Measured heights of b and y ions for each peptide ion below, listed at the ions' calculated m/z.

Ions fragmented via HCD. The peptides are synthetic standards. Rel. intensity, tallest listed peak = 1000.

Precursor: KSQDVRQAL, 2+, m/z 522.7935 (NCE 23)
[132.102,26] (y1)|[216.134,80] (b2)|[421.728,55] (b7^2+)|[457.246,302] (b8^2+)|[458.746,38] (y8^2+)
[459.220,396] (b4)|[487.299,91] (y4)|[586.367,527] (y5)|[701.394,125] (y6)|[714.389,36] (b6)
[829.453,231] (y7)|[916.485,1000] (y8)

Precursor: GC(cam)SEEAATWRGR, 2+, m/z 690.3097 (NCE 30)
[175.119,327] (y1)|[218.059,347] (b2)|[232.140,246] (y2)|[305.091,100] (b3)|[373.706,43] (y6^2+)
[409.225,796] (y7^2+)|[473.746,805] (y8^2+)|[538.268,152] (y9^2+)|[574.321,52] (y4)|[581.784,1000] (y10^2+)
[634.214,53] (b6)|[661.799,120] (y11^2+)|[675.369,46] (y5)|[705.251,104] (b7)|[746.406,167] (y6)
[817.443,229] (y7)|[946.485,664] (y8)|[1075.528,57] (y9)|[1148.479,168] (b10)|[1162.560,250] (y10)
[1205.500,136] (b11)

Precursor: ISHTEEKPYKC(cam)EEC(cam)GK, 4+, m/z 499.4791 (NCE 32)
[147.113,42] (y1)|[201.123,72] (b2)|[204.134,55] (y2)|[338.182,45] (b3)|[364.165,118] (y3)
[390.835,245] (y9^3+)|[391.644,47] (y6^2+)|[413.209,19] (b7^2+)|[433.534,15] (y10^3+)|[439.230,35] (b4)
[455.691,64] (y7^2+)|[476.548,32] (y11^3+)|[493.208,73] (y4)|[537.223,98] (y8^2+)|[553.245,136] (y13^3+)
[568.273,60] (b5)|[585.750,861] (y9^2+)|[598.931,537] (y14^3+)|[616.935,36] (b15^3+)|[627.942,1000] (y15^3+)
[649.797,89] (y10^2+)|[697.315,92] (b6)|[714.318,89] (y11^2+)|[778.840,119] (y12^2+)|[782.281,204] (y6)
[825.410,17] (b7)|[829.363,502] (y13^2+)|[910.376,118] (y7)|[1073.439,52] (y8)|[1170.492,74] (y9)

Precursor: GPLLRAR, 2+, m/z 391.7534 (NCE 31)
[155.081,1000] (b2)|[175.119,836] (y1)|[246.156,233] (y2)|[258.174,64] (y4^2+)|[268.166,336] (b3)
[314.716,41] (y5^2+)|[363.243,371] (y6^2+)|[402.257,105] (y3)|[515.341,177] (y4)|[537.351,175] (b5)
[608.388,85] (b6)|[628.425,202] (y5)

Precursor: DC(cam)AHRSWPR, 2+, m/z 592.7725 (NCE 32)
[175.119,57] (y1)|[272.172,60] (y2)|[276.065,39] (b2)|[347.102,13] (b3)|[419.725,28] (y6^2+)
[455.244,34] (y7^2+)|[457.190,27] (b7^2+)|[458.251,32] (y3)|[484.161,14] (b4)|[535.259,1000] (y8^2+)
[545.283,80] (y4)|[640.262,31] (b5)|[727.294,27] (b6)|[913.373,92] (b7)|[1010.426,26] (b8)

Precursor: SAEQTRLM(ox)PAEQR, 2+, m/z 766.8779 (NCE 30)
[159.076,36] (b2)|[175.119,269] (y1)|[288.119,34] (b3)|[303.178,1000] (y2)|[600.310,301] (y5)
[623.322,217] (y10^2+)|[673.326,54] (b6)|[747.345,59] (y6)|[933.446,215] (b8)|[1230.578,418] (b11)
[1358.637,114] (b12)

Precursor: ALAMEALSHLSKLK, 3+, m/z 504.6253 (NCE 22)
[147.113,8] (y1)|[185.128,187] (b2)|[256.166,47] (b3)|[260.197,4] (y2)|[387.206,5] (b4)
[406.753,4] (y7^2+)|[463.295,5] (y8^2+)|[475.324,4] (y4)|[498.814,29] (y9^2+)|[516.249,5] (b5)
[563.335,89] (y10^2+)|[588.408,3] (y5)|[628.855,207] (y11^2+)|[664.374,1000] (y12^2+)|[683.382,7] (b13^2+)
[720.916,30] (y13^2+)|[725.467,3] (y6)|[812.499,5] (y7)

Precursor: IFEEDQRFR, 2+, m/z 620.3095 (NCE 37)
[175.119,256] (y1)|[261.160,213] (b2)|[303.677,1000] (y4^2+)|[322.187,147] (y2)|[361.191,141] (y5^2+)
[390.202,33] (b3)|[425.712,215] (y6^2+)|[478.288,16] (y3)|[490.233,106] (y7^2+)|[519.245,11] (b4)
[563.767,433] (y8^2+)|[606.347,165] (y4)|[634.272,20] (b5)|[721.374,32] (y5)|[762.330,9] (b6)
[850.417,37] (y6)|[918.432,66] (b7)|[979.459,67] (y7)|[1065.500,23] (b8)|[1126.528,49] (y8)

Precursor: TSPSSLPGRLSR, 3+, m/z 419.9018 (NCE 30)
[175.119,60] (y1)|[189.087,114] (b2)|[262.151,9] (y2)|[343.209,92] (y6^2+)|[375.235,10] (y3)
[399.751,40] (y7^2+)|[443.267,294] (y8^2+)|[486.783,950] (y9^2+)|[498.777,2] (b10^2+)|[535.309,1000] (y10^2+)
[578.825,39] (y11^2+)|[588.358,3] (y5)|[685.410,42] (y6)|[885.526,3] (y8)|[972.559,8] (y9)

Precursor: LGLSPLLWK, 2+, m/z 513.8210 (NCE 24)
[147.113,107] (y1)|[171.113,320] (b2)|[284.197,238] (b3)|[328.710,129] (y5^2+)|[333.192,154] (y2)
[371.229,202] (b4)|[372.226,65] (y6^2+)|[428.768,122] (y7^2+)|[446.276,70] (y3)|[559.360,18] (y4)
[581.366,51] (b6)|[656.413,798] (y5)|[694.450,54] (b7)|[743.445,929] (y6)|[856.529,464] (y7)
[880.529,68] (b8)|[913.551,1000] (y8)

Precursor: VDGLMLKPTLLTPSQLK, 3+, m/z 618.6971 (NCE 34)
[147.113,233] (y1)|[215.103,345] (b2)|[260.197,140] (y2)|[272.124,394] (b3)|[286.674,192] (y5^2+)
[337.198,49] (y6^2+)|[385.208,58] (b4)|[388.255,68] (y3)|[475.287,140] (y4)|[516.249,50] (b5)
[549.332,80] (y10^2+)|[572.340,1000] (y5)|[613.379,104] (y11^2+)|[669.921,21] (y12^2+)|[673.388,411] (y6)
[735.442,45] (y13^2+)|[786.472,204] (y7)|[820.494,81] (y15^2+)|[878.008,61] (y16^2+)|[899.556,73] (y8)
[955.528,45] (b9)|[1000.604,43] (y9)|[1068.612,88] (b10)|[1097.656,624] (y10)|[1181.696,22] (b11)
[1225.751,57] (y11)|[1282.744,20] (b12)

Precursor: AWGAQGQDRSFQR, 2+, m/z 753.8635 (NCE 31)
[175.119,1000] (y1)|[258.124,477] (b2)|[303.178,96] (y2)|[315.145,523] (b3)|[386.182,198] (b4)
[450.246,126] (y3)|[497.247,87] (y8^2+)|[514.241,89] (b5)|[537.278,475] (y4)|[596.794,99] (y10^2+)
[625.305,251] (y11^2+)|[693.379,539] (y5)|[699.321,70] (b7)|[718.345,101] (y12^2+)|[814.348,246] (b8)
[1204.549,143] (b11)|[1332.608,306] (b12)